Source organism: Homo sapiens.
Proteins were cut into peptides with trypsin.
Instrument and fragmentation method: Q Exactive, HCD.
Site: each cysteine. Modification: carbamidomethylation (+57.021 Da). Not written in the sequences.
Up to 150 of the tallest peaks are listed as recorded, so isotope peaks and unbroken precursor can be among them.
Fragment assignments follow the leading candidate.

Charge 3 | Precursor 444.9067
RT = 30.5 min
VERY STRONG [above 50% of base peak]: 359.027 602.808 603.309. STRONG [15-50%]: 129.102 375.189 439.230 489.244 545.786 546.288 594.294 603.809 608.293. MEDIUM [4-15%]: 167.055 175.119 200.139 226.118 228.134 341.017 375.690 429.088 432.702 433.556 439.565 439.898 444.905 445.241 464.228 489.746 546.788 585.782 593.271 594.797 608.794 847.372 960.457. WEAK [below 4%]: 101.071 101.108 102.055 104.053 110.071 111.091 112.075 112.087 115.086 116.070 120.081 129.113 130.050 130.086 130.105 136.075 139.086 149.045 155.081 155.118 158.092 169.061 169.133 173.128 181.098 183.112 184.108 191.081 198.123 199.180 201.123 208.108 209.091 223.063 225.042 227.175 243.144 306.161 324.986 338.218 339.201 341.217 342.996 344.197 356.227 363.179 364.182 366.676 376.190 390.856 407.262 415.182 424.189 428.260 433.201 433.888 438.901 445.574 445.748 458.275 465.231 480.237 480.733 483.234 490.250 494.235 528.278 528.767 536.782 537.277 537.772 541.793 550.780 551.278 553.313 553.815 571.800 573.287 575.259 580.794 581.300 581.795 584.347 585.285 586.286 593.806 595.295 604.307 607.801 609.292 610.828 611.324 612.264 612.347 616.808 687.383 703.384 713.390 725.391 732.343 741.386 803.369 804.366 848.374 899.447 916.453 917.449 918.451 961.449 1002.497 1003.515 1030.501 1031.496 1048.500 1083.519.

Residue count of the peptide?
The peptide is 11 residues long.

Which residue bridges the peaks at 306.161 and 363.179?
Peak-to-peak difference 57.018; matches glycine (G), residue mass 57.021.

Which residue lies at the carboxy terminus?
It is arginine (R).

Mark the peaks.
175.119: y1, 306.161: y2, 363.179: y3, 464.228: y4, 593.271: y5, 375.189: y6++, 432.702: y7++, 489.244: y8++, 545.786: y9++, 602.808: y10++, 243.144: b2, 356.227: b3, 158.092: y1-NH3, 575.259: y5-H2O, 732.343: y6-NH3, 366.676: y6-NH3++, 847.372: y7-NH3, 424.189: y7-NH3++, 960.457: y8-NH3, 480.237: y8-H2O++, 480.733: y8-NH3++, 536.782: y9-H2O++, 537.277: y9-NH3++, 593.806: y10-H2O++, 594.294: y10-NH3++, 226.118: b2-NH3, 338.218: b3-H2O, 339.201: b3-NH3, 101.108: a1, 438.901: prec-H2O+++, 439.230: prec-NH3+++, 444.905: prec+++, 199.180: LI-CO internal, 200.139: NL-CO internal, 227.175: LI internal, 228.134: NL internal, 341.217: NLI internal, 102.055: imm E, 104.053: imm M, 112.087: imm R-NH3, 129.113: imm R, 364.182: y3 13C, 375.690: y6++ 13C, 376.190: y6++ 13C2, 433.201: y7++ 13C, 439.565: prec-NH3+++ 13C, 439.898: prec-NH3+++ 13C2, 445.241: prec+++ 13C, 445.574: prec+++ 13C2, 465.231: y4 13C, 489.746: y8++ 13C, 490.250: y8++ 13C2, 546.288: y9++ 13C, 546.788: y9++ 13C2, 594.797: y10-NH3++ 13C, 595.295: y10-NH3++ 13C2, 603.309: y10++ 13C, 603.809: y10++ 13C2, 604.307: y10++ 13C3, 848.374: y7-NH3 13C

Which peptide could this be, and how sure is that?
KNLIDRETGMR
Probability: 99%

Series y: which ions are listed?
y1, y2, y3, y4, y5, y6, y7, y8, y9 and y10.